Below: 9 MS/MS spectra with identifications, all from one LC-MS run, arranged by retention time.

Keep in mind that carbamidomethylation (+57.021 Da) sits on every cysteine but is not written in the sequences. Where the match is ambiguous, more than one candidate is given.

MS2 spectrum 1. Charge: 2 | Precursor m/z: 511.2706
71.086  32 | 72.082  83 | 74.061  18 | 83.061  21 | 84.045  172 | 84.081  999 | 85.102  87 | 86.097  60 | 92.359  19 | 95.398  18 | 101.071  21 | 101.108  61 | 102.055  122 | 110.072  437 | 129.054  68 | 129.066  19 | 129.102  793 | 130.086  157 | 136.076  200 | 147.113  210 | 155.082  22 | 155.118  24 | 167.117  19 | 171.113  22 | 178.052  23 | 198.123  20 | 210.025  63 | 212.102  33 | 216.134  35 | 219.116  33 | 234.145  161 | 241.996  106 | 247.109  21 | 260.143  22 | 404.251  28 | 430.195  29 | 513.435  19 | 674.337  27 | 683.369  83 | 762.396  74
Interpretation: KMTQEAVSK
Conf.: 0.99
Order taken from the database: K1-M2, T3-E5, A6-V7
Matched peaks:
  72.082 Imm-V
  74.061 Imm-T
  84.045 Imm-E-H2O
  84.081 Imm-K-NH3
  101.071 Imm-Q
  101.108 a1
  102.055 Imm-E
  129.102 y1-H2O
  130.086 y1-NH3
  147.113 y1
  216.134 y2-H2O
  234.145 y2
  260.143 b2
  404.251 y4
  762.396 y7

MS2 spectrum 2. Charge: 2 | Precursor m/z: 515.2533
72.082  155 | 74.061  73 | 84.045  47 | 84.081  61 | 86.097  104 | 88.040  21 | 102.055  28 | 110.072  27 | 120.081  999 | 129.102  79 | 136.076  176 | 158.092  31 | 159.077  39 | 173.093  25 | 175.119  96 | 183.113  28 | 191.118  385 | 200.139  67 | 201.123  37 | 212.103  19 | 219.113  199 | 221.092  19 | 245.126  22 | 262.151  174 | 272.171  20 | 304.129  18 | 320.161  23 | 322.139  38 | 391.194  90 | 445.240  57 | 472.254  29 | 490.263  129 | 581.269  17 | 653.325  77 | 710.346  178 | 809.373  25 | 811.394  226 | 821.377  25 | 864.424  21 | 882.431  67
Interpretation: FATGYVESR
Conf.: 0.99
Order taken from the database: none
Matched peaks:
  72.082 Imm-V
  74.061 Imm-T
  84.045 Imm-E-H2O
  102.055 Imm-E
  120.081 Imm-F
  136.076 Imm-Y
  158.092 y1-NH3
  159.077 TG internal
  173.093 AT internal
  175.119 y1
  191.118 a2
  219.113 b2
  221.092 GY internal
  245.126 y2-NH3
  262.151 y2
  304.129 TGY-H2O internal
  320.161 b3
  322.139 TGY internal
  391.194 y3
  472.254 y4-H2O
  490.263 y4
  653.325 y5
  710.346 y6
  811.394 y7
  864.424 y8-H2O
  882.431 y8

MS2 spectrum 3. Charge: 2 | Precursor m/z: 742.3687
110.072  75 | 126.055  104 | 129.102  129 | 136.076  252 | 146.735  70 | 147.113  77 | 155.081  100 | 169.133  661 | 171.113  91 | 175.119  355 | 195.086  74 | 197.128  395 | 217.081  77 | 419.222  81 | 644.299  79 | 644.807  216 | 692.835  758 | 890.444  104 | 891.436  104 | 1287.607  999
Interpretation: VPPGNESGNATWVR
Conf.: 0.90
Order taken from the database: P3-E6, S7-V13
Matched peaks:
  155.081 PG internal
  169.133 a2
  175.119 y1
  197.128 b2
  217.081 ES internal
  644.299 y12 2+
  692.835 y13 2+
  890.444 y8
  1287.607 y12

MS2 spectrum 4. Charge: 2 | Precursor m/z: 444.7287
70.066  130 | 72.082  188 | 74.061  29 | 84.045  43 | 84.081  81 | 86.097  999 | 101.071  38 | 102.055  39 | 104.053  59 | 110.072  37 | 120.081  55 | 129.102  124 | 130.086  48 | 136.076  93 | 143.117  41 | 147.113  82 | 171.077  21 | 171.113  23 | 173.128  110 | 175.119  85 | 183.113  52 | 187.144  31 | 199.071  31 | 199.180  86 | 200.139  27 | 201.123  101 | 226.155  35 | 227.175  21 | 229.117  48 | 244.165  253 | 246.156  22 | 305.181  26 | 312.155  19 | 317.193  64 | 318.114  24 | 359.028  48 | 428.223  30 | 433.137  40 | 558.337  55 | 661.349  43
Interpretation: LDMEGVPK
Conf.: 0.90
Order taken from the database: L1-D2, M3-V6
Matched peaks:
  70.066 Imm-P
  72.082 Imm-V
  84.045 Imm-E-H2O
  84.081 Imm-K-NH3
  86.097 Imm-L/I
  102.055 Imm-E
  104.053 Imm-M
  129.102 y1-H2O
  130.086 y1-NH3
  147.113 y1
  201.123 a2
  226.155 y2-H2O
  229.117 b2
  244.165 y2
  318.114 MEG internal
  433.137 DMEG internal

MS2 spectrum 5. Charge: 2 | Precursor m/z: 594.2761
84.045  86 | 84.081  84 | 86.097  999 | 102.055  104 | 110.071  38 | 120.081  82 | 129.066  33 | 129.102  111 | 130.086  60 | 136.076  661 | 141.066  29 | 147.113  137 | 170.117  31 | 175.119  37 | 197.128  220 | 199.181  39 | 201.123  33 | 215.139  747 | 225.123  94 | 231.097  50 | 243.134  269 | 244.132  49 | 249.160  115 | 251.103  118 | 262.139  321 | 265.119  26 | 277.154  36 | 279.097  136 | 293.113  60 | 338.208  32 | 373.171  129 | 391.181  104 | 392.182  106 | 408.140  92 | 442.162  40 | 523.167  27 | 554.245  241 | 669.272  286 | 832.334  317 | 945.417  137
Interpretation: ELLYDYEDK
Conf.: 0.99
From protein: Serine hydroxymethyltransferase (LOC100499635, C6ZJZ0); Order taken from the database: E1-L2
Matched peaks:
  84.045 Imm-E-H2O
  84.081 Imm-K-NH3
  86.097 Imm-L/I
  102.055 a1
  129.102 y1-H2O
  130.086 y1-NH3
  136.076 Imm-Y
  147.113 y1
  215.139 a2
  225.123 b2-H2O
  243.134 b2
  244.132 y2-H2O
  249.160 LY-CO internal
  251.103 YD-CO internal
  262.139 y2
  265.119 YE-CO internal
  277.154 LY internal
  279.097 YD internal
  293.113 YE internal
  338.208 b3-H2O
  373.171 y3-H2O
  391.181 y3
  392.182 LYD internal
  408.140 DYE internal
  442.162 YDY internal
  523.167 DYED internal
  554.245 y4
  669.272 y5
  832.334 y6
  945.417 y7

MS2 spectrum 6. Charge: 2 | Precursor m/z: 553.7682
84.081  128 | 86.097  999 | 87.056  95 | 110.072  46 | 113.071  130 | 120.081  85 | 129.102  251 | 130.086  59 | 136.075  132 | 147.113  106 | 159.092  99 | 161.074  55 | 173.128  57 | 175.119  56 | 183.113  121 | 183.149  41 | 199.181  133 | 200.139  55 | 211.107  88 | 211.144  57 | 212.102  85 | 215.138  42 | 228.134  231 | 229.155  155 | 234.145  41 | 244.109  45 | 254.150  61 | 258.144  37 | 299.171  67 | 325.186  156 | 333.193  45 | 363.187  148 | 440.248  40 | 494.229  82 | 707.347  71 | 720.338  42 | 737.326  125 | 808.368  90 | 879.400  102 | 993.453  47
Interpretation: LNAAGWMSEK
Conf.: 0.99
From protein: Peptidase M16C associated domain-containing protein (LOC100778773, A0A0R4J2L6); Order taken from the database: G5-W6, S8-E9
Matched peaks:
  84.081 Imm-K-NH3
  86.097 Imm-L/I
  87.056 Imm-N
  129.102 y1-H2O
  130.086 y1-NH3
  147.113 y1
  159.092 Imm-W
  200.139 a2
  211.107 b2-NH3
  228.134 b2
  244.109 GW internal
  258.144 y2-H2O
  299.171 b3
  363.187 y3
  494.229 y4
  737.326 y6
  808.368 y7
  879.400 y8
  993.453 y9

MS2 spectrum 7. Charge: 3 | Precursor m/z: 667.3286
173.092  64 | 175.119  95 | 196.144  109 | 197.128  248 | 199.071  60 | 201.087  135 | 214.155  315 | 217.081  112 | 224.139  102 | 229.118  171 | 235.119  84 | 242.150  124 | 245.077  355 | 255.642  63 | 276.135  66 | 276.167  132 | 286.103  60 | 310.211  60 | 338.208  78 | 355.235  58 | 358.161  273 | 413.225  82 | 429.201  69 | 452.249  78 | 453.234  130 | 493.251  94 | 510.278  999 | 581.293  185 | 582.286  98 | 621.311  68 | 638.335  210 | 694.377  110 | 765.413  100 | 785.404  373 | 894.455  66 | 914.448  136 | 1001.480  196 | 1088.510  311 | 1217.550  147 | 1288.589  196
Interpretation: QLIDEIAESSEFQPHTR
Conf.: 0.99
From protein: ATP synthase delta chain, chloroplastic (LOC100819224, I1MUQ0); Order taken from the database: Q1-L2, D4-I6
Matched peaks:
  173.092 AE-CO internal
  175.119 y1
  199.071 ES-H2O internal
  201.087 AE internal
  214.155 a2
  217.081 ES internal
  224.139 b2-H2O
  229.118 ID internal
  235.119 PH internal
  242.150 b2
  245.077 DE internal
  255.642 y4 2+
  276.135 FQ internal
  276.167 y2
  338.208 b3-NH3
  355.235 b3
  358.161 IDE internal
  413.225 y3
  452.249 b4-H2O
  453.234 b4-NH3
  493.251 y4-NH3
  510.278 y4
  581.293 b5-H2O
  621.311 y5-NH3
  638.335 y5
  694.377 b6-H2O
  765.413 b7-H2O
  785.404 y6
  894.455 b8-H2O
  914.448 y7
  1001.480 y8
  1088.510 y9
  1217.550 y10
  1288.589 y11

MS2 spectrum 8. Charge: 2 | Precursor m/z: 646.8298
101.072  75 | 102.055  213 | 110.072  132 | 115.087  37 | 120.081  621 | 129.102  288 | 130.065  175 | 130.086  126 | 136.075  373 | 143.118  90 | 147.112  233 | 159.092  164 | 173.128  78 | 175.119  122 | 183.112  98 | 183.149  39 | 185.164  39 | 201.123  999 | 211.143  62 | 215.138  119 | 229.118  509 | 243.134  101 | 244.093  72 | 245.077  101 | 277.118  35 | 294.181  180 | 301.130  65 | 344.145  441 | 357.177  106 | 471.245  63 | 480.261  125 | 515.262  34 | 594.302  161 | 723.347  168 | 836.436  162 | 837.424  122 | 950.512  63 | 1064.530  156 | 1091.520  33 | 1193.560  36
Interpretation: VEDILENWFK
Conf.: 0.99
Order taken from the database: V1-E2
Matched peaks:
  102.055 Imm-E
  120.081 Imm-F
  129.102 y1-H2O
  130.086 y1-NH3
  147.112 y1
  159.092 Imm-W
  201.123 a2
  215.138 LE-CO internal
  229.118 b2
  243.134 LE internal
  244.093 EN internal
  245.077 ED internal
  294.181 y2
  301.130 NW internal
  344.145 b3
  357.177 LEN internal
  471.245 EDIL internal
  480.261 y3
  594.302 y4
  723.347 y5
  836.436 y6
  1064.530 y8

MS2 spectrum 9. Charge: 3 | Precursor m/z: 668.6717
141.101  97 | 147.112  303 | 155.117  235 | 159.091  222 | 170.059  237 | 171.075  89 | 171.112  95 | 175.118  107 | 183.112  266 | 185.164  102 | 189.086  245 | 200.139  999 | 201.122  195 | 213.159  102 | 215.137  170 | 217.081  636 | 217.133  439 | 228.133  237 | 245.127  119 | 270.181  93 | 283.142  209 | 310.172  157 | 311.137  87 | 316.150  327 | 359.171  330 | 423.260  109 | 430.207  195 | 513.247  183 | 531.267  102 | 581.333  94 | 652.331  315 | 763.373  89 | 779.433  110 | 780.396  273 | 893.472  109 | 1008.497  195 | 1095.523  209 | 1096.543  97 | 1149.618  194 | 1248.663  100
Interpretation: SEVLGLFYSDLQNDLYK
Conf.: 0.99
From protein: glutamate synthase (ferredoxin) (LOC548016, I1N8S9); Order taken from the database: S1-E2, L4-Y8, N13-D14
Matched peaks:
  147.112 y1
  189.086 a2
  217.081 b2
  270.181 VLG internal
  310.172 y2
  316.150 b3
  423.260 y3
  581.333 b6-H2O
  652.331 y5
  763.373 y6-NH3
  780.396 y6
  893.472 y7
  1008.497 y8
  1095.523 y9

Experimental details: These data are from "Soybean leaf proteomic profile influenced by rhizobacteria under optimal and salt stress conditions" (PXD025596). The sample was obtained from Glycine max. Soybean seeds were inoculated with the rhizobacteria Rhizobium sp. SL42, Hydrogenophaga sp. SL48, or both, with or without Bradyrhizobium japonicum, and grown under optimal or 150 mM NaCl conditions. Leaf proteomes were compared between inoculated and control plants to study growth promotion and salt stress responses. Conditions of this sample: material: leaf; setting: growth chamber, vermiculite; time: 28 days after planting. The sample was digested using trypsin. The mass spectrometer used for acquisition was Q Exactive HF.